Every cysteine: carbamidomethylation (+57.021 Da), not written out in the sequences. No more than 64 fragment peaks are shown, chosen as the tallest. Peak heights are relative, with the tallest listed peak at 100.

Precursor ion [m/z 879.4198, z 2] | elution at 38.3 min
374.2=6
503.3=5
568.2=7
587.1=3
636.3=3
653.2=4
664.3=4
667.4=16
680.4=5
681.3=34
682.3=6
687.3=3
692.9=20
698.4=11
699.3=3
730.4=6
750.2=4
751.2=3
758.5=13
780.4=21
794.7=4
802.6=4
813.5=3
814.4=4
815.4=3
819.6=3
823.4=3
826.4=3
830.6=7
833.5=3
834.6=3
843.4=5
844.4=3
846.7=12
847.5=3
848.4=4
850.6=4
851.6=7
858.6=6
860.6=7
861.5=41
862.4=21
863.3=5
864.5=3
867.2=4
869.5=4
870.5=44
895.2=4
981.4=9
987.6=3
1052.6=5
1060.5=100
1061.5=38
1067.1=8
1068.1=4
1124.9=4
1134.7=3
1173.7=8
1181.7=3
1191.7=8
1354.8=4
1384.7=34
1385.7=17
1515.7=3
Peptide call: QNMPNIPNCSVEGVAK, probability 90%
Molecular formula: C72H120N22O25S2
Precursor error: +0.8 ppm
Backbone bonds with an ion: 5 of 15
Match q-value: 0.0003
Assignments:
* 503.3 = y5
* 1060.5 = y10
* 1173.7 = y11
* 1384.7 = y13
* 692.9 = y13^2
* 1515.7 = y14
* 758.5 = y14^2
* 374.2 = b3
* 698.4 = b6
* 568.2 = b5-NH3
* 680.4 = b6-H2O
* 681.3 = b6-NH3
* 870.5 = p-H2O^2
* 682.3 = b6-NH3 13C
* 699.3 = b6 13C
* 1061.5 = y10 13C
* 1385.7 = y13 13C

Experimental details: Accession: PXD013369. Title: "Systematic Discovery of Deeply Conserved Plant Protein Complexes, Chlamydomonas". The origin of the sample is Chlamydomonas reinhardtii. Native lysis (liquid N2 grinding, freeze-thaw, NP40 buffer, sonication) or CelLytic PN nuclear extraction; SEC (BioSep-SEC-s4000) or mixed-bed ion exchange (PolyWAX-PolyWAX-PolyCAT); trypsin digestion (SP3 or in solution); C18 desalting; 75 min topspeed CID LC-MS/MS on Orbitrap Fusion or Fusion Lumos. Experimental condition: run type: fraction series; material: whole cells; fraction: 50. Proteins were digested with trypsin. Fragmentation method: CID. Fragment tolerance: 0.5 m/z.